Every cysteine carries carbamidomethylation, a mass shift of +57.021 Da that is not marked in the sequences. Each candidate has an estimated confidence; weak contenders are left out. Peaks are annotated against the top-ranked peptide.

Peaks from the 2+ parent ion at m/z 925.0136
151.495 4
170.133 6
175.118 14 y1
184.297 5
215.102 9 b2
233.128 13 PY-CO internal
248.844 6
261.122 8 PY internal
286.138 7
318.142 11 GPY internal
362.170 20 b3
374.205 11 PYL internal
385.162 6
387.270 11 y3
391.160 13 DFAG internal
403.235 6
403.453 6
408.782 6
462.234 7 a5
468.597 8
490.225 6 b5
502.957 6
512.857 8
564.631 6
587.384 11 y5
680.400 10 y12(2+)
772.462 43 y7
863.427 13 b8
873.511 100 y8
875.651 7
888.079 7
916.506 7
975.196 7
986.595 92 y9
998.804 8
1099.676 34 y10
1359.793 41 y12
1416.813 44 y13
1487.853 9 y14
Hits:
#1 VDFAGPYLITGQSLLVR [almost certain]
Chemical formula: C86H137N21O24 | Monoisotopic mass: 1848.0145 Da | Precursor error: -1.0 ppm | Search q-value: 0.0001 | From protein: Glutamate binding protein (MSMEG_2727, A0QVX3) | Protein's organism: Mycolicibacterium smegmatis | Measured neutral mass: 1848.013 Da | Residues whose order the peaks leave open: V1-D2, P6-Y7, G11-Q12, S13-L14, L15-V16

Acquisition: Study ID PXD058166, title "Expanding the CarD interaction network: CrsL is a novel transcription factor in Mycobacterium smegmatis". Source species: Mycolicibacterium smegmatis. Anti-FLAG M2 resin immunoprecipitation from lysates, elution with 3x FLAG peptide, tryptic digestion; nanoLC on Acclaim PepMap100 50 cm column coupled to Orbitrap Fusion Lumos, label-free. The sample: material: cells; genotype: ApeB-FLAG; treatment: anhydrotetracycline induction; dose: 10 ng/mL anhydrotetracycline; time: stationary phase (24 h); medium: Middlebrook 7H9 with 0.2% glycerol and 0.05% Tween 80; extract: anti-FLAG immunoprecipitation eluate. The proteins were cleaved with trypsin. Acquisition details: instrument Orbitrap Fusion Lumos, fragmentation HCD.